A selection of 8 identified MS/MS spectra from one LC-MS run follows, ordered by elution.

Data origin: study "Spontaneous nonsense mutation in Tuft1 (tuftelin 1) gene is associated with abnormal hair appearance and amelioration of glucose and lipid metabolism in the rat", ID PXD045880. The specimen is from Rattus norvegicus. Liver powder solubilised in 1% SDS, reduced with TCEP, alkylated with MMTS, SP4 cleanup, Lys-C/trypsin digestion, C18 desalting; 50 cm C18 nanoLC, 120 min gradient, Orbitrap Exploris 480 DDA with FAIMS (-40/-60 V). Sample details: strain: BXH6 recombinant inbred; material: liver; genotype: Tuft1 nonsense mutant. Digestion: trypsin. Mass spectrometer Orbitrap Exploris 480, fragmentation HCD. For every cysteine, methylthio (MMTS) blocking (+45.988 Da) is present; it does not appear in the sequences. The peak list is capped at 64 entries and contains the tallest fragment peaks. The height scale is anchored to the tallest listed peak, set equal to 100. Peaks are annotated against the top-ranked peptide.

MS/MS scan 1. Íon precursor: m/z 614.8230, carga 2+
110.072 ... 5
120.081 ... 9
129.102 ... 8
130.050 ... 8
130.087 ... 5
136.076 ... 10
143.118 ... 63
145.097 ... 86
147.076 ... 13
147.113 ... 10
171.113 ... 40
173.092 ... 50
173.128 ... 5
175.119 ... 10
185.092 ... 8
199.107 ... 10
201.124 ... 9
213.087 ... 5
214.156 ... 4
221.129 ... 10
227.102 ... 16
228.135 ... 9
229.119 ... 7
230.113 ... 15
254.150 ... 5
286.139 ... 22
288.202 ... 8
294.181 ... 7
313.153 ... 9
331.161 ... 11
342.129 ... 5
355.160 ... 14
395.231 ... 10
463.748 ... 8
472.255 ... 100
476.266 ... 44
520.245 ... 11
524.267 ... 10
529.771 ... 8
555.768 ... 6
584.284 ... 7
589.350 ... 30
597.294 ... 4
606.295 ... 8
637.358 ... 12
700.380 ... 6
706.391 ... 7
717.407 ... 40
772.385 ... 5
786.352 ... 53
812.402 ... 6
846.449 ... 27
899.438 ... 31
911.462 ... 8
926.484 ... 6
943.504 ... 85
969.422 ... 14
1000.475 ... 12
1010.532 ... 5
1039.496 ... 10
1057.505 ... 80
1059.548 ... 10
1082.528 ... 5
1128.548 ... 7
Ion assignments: 175.12 = y1, 288.20 = y2, 476.27 = y4, 589.35 = y5, 717.41 = y6, 846.45 = y7, 943.50 = y8, 472.26 = y8^2, 529.77 = y9^2, 171.11 = b2, 286.14 = b3, 700.38 = y6-NH3, 926.48 = y8-NH3, 143.12 = a2, 185.09 = internal-DP-CO, 199.11 = internal-PE-CO, 201.12 = internal-LD-CO, 213.09 = internal-DP, 227.10 = internal-PE, 229.12 = internal-LD, 342.13 = internal-DPE, 355.16 = internal-PEQ
Peptide: GLDPEQLGMLR [almost certain, 99%]
Error: +2.7 ppm
Explained intensity: 48%
Backbone bonds with an ion: 8 of 10
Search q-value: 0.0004

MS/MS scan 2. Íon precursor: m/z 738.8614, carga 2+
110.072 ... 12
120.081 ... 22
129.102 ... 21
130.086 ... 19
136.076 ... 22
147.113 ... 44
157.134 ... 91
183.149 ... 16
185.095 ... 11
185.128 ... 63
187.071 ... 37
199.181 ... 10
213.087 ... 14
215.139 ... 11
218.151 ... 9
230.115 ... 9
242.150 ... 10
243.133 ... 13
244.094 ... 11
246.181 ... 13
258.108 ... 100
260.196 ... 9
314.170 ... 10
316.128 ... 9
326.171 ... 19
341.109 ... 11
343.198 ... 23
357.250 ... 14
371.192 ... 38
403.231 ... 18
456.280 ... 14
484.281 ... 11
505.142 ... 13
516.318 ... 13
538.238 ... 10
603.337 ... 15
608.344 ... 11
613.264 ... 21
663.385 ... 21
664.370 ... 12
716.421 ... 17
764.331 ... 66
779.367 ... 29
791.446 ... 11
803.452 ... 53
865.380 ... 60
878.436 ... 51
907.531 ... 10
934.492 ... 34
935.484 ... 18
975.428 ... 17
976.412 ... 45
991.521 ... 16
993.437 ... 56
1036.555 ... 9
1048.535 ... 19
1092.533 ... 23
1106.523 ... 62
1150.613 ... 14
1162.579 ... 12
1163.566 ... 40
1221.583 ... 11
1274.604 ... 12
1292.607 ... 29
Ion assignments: 147.11 = y1, 260.20 = y2, 538.24 = y4, 764.33 = y6, 865.38 = y7, 993.44 = y8, 1106.52 = y9, 187.07 = b2, 258.11 = b3, 371.19 = b4, 484.28 = b5, 129.10 = y1-H2O, 130.09 = y1-NH3, 975.43 = y8-H2O, 976.41 = y8-NH3, 230.12 = a3, 343.20 = a4, 456.28 = a5, 505.14 = internal-PECE
Peptide: GEALLQTPECEIK [almost certain, 99%]
Error: +5.6 ppm
Explained intensity: 42%
Backbone bonds with an ion: 9 of 12
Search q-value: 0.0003
Likely also present: ALENNMSLDEIVK [z=2] - 185.13 = b2, 246.18 = y2, 314.17 = b3, 603.34 = y5, 716.42 = y6, 803.45 = y7, 934.49 = y8, 1048.54 = y9, 1162.58 = y10

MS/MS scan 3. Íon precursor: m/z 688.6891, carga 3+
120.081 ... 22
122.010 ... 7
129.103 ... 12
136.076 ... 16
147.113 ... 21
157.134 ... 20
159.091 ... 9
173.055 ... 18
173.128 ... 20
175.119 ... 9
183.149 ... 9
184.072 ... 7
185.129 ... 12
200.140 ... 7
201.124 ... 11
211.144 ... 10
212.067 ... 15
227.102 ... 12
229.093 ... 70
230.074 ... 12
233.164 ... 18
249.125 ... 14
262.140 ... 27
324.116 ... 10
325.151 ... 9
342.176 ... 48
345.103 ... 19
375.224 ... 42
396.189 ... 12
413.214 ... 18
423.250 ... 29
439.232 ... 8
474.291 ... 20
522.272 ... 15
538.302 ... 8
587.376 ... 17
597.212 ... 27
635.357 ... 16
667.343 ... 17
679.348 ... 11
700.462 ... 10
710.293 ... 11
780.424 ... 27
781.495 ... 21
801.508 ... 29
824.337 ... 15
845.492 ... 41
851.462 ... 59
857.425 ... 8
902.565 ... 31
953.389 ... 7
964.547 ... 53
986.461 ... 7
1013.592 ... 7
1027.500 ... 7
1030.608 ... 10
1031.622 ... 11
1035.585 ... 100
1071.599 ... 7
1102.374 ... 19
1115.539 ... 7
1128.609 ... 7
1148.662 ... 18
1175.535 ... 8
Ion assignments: 175.12 = y1, 522.27 = y4, 635.36 = y5, 845.49 = y7, 423.25 = y7^2, 1128.61 = y10, 185.13 = b2, 781.50 = y7-CH4SO, 439.23 = b6-H2O, 157.13 = a2, 136.08 = Imm-Y
Peptide: ALGGASGGYTTGPEPLISLM(+15.99)R [highly likely, 90%]
Error: +4.7 ppm
Explained intensity: 16%
Backbone bonds with an ion: 6 of 20
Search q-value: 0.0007
Protein match: Glycine C-acetyltransferase (Gcat, A0A0G2K2Q2)
Residues: 263-283
Likely also present: NNIALALEVTYR [z=2] - 229.09 = b2, 342.18 = b3, 413.21 = b4, 538.30 = y4, 667.34 = y5, 780.42 = y6, 851.46 = y7, 964.55 = y8, 1035.59 = y9, 1148.66 = y10

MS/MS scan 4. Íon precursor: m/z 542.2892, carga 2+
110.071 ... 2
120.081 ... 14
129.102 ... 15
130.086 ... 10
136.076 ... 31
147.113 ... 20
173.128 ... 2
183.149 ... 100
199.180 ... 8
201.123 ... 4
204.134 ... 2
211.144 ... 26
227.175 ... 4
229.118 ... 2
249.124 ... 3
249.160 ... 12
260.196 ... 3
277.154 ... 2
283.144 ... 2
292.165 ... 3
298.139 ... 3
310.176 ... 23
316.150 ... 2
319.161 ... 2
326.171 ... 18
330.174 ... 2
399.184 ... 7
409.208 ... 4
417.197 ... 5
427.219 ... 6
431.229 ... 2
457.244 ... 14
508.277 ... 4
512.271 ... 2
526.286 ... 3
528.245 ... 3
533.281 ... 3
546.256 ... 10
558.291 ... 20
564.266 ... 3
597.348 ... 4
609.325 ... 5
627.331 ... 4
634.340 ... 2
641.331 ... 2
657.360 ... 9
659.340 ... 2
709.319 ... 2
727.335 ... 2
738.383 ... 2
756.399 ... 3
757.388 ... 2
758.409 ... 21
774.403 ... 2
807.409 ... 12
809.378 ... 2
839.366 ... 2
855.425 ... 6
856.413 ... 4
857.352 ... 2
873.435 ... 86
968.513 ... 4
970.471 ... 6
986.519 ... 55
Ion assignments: 147.11 = y1, 260.20 = y2, 807.41 = y7, 970.47 = y8, 277.15 = b2, 129.10 = y1-H2O, 130.09 = y1-NH3, 249.16 = a2, 533.28 = p-H2O^2, 136.08 = Imm-Y
Peptide: LYGCIVELK [highly likely, 90%]
Error: +12.4 ppm
Explained intensity: 18%
Backbone bonds with an ion: 4 of 8
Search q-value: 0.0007
Protein match: Poly [ADP-ribose] polymerase (Parp14, F1LZ05)
Residues: 760-768

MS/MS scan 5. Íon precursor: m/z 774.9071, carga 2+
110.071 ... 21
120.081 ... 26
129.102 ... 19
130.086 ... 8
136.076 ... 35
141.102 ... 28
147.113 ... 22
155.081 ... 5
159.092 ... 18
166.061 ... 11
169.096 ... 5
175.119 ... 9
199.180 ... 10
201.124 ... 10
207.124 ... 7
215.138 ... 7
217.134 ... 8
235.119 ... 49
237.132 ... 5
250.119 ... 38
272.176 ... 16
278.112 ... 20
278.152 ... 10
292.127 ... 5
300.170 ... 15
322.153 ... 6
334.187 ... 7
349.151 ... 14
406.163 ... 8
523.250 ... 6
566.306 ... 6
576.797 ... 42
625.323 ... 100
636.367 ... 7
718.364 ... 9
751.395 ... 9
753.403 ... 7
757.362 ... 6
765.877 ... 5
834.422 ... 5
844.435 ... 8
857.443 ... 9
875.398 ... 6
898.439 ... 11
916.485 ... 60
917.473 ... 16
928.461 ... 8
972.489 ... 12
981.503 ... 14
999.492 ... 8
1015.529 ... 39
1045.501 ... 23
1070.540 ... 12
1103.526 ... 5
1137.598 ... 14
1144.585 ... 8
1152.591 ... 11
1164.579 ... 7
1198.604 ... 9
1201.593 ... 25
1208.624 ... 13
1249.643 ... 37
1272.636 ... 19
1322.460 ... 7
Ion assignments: 147.11 = y1, 278.15 = y2, 753.40 = y6, 1015.53 = y8, 1152.59 = y9, 576.80 = y9^2, 1249.64 = y10, 625.32 = y10^2, 718.36 = y11^2, 300.17 = b2, 129.10 = y1-H2O, 130.09 = y1-NH3, 272.18 = a2, 207.12 = internal-PH-CO, 235.12 = internal-PH, 334.19 = internal-PHV, 110.07 = Imm-H, 120.08 = Imm-F, 136.08 = Imm-Y, 159.09 = Imm-W
Peptide: IWPHVYSFLQMK [almost certain, 99%]
Error: +2.4 ppm
Explained intensity: 49%
Backbone bonds with an ion: 7 of 11
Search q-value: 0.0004
Protein match: GTP:AMP phosphotransferase AK3, mitochondrial (Ak3, A0A8I6G902)
Residues: 204-215
Likely also present: NYAGVFM(+15.99)DAGLTFK [z=2] - 278.11 = b2, 349.15 = b3, 751.40 = y7, 898.44 = y8, 1045.50 = y9, 1201.59 = y11, 1272.64 = y12

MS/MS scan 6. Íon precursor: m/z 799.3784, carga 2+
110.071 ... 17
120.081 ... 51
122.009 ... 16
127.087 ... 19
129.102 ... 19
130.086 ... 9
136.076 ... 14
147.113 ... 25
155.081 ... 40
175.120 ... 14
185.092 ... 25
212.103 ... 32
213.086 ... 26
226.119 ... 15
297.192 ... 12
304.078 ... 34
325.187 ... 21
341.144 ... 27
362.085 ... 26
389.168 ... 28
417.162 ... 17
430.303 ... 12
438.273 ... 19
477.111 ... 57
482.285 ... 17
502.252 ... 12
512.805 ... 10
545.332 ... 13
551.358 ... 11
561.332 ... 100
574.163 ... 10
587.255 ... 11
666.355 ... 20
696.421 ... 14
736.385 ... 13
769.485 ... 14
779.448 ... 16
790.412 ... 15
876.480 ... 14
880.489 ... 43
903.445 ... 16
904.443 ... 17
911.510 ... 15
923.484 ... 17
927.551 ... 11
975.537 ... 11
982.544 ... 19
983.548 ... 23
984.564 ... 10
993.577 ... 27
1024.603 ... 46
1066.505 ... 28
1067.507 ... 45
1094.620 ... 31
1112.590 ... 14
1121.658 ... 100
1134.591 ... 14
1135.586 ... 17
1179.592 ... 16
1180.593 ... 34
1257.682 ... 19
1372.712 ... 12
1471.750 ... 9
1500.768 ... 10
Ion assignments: 147.11 = y1, 769.49 = y7, 927.55 = y9, 1024.60 = y10, 512.81 = y10^2, 1121.66 = y11, 561.33 = y11^2, 213.09 = b2, 362.09 = b3, 477.11 = b4, 574.16 = b5, 129.10 = y1-H2O, 130.09 = y1-NH3, 185.09 = a2
Peptide: DPCDPPGTPEAIIVK [highly likely, 90%]
Error: -6.6 ppm
Explained intensity: 33%
Backbone bonds with an ion: 7 of 14
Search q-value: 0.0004
Protein match: Titin (Ttn, A0A8I5ZUN3)
Residues: 23844-23858
Likely also present: PGGLLLGDEAPNFEANTTIGHIR [z=3] - 155.08 = b2, 175.12 = y1, 212.10 = b3, 325.19 = b4, 438.27 = b5, 482.29 = y4, 551.36 = b6, 911.51 = y8, 923.48 = b10, 982.54 = y9

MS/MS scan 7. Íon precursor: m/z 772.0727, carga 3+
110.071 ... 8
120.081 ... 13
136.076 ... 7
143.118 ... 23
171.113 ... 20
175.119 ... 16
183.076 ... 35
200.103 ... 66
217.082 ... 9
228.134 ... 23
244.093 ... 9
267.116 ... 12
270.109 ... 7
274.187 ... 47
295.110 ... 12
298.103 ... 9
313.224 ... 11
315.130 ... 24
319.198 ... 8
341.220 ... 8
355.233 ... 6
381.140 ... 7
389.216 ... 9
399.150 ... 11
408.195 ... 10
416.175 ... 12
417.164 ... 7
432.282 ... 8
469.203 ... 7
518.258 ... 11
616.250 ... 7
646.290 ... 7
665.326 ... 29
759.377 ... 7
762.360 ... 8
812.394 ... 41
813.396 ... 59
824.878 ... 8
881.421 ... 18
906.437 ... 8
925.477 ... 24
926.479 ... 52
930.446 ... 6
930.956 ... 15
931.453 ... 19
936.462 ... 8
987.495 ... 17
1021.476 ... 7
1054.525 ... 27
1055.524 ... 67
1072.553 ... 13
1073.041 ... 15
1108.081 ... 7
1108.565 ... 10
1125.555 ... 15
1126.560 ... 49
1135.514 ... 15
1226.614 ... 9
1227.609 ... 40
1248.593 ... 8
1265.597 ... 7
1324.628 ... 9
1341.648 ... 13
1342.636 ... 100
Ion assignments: 319.20 = y3, 432.28 = y4, 824.88 = y13^2, 881.42 = y14^2, 930.96 = y15^2, 987.50 = y16^2, 1072.55 = y18^2, 171.11 = b2, 228.13 = b3, 341.22 = b4, 143.12 = a2, 313.22 = a4, 110.07 = Imm-H, 136.08 = Imm-Y, 931.45 = y15^2 13C
Peptide: VAGLLVLNYSHDYNHWLATK [highly likely, 90%]
Error: +2.4 ppm
Explained intensity: 17%
Backbone bonds with an ion: 8 of 19
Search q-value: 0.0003
Protein match: Carbamoyl-phosphate synthase [ammonia], mitochondrial (Cps1, P07756)
Residues: 128-147
Likely also present: AQDTAELFFEDVR [z=2] - 175.12 = y1, 200.10 = b2, 274.19 = y2, 315.13 = b3, 389.22 = y3, 416.18 = b4, 518.26 = y4, 665.33 = y5, 812.39 = y6, 925.48 = y7, 1054.53 = y8, 1125.56 = y9

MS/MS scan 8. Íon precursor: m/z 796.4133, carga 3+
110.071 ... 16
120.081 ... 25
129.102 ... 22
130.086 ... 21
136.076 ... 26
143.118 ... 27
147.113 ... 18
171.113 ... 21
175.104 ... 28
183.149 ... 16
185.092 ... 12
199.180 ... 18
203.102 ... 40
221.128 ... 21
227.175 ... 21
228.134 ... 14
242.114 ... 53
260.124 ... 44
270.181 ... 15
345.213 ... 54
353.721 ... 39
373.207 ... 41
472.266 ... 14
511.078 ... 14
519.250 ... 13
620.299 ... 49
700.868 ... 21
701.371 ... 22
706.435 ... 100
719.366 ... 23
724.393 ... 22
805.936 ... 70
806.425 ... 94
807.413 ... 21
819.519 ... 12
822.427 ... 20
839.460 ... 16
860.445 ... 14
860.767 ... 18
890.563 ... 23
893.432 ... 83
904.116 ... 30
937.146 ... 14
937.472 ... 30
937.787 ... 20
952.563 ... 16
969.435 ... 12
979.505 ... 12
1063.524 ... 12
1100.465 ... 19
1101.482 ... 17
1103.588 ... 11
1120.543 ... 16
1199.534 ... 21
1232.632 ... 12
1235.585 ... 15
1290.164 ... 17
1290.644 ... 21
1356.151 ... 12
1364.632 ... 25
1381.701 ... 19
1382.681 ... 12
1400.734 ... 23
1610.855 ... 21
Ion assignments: 519.25 = y4, 620.30 = y5, 719.37 = y6, 893.43 = y8, 1063.52 = y10, 1120.54 = y11, 1235.59 = y12, 1364.63 = y13, 227.18 = b2, 839.46 = b8, 1381.70 = b14, 822.43 = b8-NH3, 199.18 = a2, 228.13 = internal-GGL
Peptide: ILANLEQGLAEDGGLSSVTQESR [almost certain, 99%]
Error: +8.6 ppm
Explained intensity: 21%
Backbone bonds with an ion: 11 of 22
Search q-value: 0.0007
Protein match: Trafficking protein particle complex subunit 12 (Trappc12, D3ZE49)
Residues: 573-595